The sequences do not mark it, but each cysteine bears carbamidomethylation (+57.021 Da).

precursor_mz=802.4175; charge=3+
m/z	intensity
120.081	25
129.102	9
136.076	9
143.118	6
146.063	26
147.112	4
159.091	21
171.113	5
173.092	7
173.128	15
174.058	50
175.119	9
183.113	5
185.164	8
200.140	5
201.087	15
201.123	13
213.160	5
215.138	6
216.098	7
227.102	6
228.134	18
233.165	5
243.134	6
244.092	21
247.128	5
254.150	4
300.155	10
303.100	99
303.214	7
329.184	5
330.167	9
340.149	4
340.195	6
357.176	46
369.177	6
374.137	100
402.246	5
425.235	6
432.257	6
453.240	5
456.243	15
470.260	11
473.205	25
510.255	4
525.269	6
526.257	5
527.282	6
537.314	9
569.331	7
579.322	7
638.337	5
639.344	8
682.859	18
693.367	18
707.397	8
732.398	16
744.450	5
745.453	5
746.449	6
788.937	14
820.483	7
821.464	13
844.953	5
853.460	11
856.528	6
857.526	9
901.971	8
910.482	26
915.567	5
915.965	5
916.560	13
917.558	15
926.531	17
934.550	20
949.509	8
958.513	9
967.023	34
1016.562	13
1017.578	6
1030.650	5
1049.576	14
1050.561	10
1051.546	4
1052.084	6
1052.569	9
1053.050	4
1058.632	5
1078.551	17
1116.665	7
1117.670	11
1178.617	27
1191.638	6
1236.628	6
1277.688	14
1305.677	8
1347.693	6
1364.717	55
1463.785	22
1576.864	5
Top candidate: [Acetyl]-MEAVLNELVSVEDLKNFERK
Chance of being right: 99%
Modified residues: acetylation on the N-terminus | Molecular formula: C105H173N27O35S | Precursor error: -0.1 ppm | Matched intensity: 70% | Backbone bonds with an ion: 19 of 19 | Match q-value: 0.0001 | Protein: Mitochondrial fission 1 protein (Fis1, Q9CQ92) | Residues: 1-20 | Organism: Mus musculus
Fragment annotation:
147.11,y(1)
303.21,y(2)
432.26,y(3)
579.32,y(4)
693.37,y(5)
821.46,y(6)
934.55,y(7)
1049.58,y(8)
1178.62,y(9)
1277.69,y(10)
639.34,y(10)^2
1364.72,y(11)
682.86,y(11)^2
1463.79,y(12)
732.40,y(12)^2
1576.86,y(13)
788.94,y(13)^2
853.46,y(14)^2
910.48,y(15)^2
967.02,y(16)^2
1016.56,y(17)^2
1052.08,y(18)^2
174.06,b(1)
303.10,b(2)
374.14,b(3)
473.21,b(4)
129.10,y(1)-H2O
1347.69,y(11)-NH3
844.95,y(14)-NH3^2
901.97,y(15)-NH3^2
958.51,y(16)-NH3^2
146.06,a(1)
143.12,internal AV-CO
171.11,internal AV
173.09,internal EA-CO
185.16,internal VL-CO
200.14,internal LN-CO
201.09,internal EA
213.16,internal VL
215.14,internal EL-CO
216.10,internal NE-CO
228.13,internal LN
243.13,internal EL
244.09,internal NE
300.16,internal EAV
357.18,internal LNE
456.24,internal VLNE
470.26,internal LNEL
120.08,imm(F)

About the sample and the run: Sample species: Mus musculus. Cleavage enzyme: trypsin. Measured on Orbitrap Exploris 480 (HCD).